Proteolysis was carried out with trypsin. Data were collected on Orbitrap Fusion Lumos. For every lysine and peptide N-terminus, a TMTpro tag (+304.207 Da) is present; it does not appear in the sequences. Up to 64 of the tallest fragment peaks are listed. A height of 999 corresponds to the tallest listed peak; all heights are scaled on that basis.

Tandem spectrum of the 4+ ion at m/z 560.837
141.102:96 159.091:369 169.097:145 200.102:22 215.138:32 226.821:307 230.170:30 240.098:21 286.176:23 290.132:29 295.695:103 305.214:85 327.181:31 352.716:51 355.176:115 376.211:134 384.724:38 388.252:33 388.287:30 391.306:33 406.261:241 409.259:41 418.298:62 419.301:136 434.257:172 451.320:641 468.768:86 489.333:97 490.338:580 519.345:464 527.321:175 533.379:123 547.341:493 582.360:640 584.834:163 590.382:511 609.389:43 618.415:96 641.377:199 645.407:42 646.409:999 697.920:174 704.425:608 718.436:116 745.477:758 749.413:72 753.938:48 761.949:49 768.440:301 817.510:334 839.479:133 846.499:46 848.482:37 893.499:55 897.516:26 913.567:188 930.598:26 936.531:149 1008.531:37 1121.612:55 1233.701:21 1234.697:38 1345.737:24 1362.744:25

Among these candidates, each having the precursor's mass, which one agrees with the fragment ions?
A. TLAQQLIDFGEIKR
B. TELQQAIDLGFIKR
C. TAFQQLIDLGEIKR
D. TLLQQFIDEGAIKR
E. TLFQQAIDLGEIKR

Best fit: A

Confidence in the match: high, 99%
Fragment assignments: 527.321 = y6++ | 584.834 = y7++ | 641.377 = y8++ | 697.920 = y9++ | 761.949 = y10++ | 406.261 = b1+ | 519.345 = b2+ | 590.382 = b3+ | 718.436 = b4+ | 846.499 = b5+ | 305.214 = cleaved tag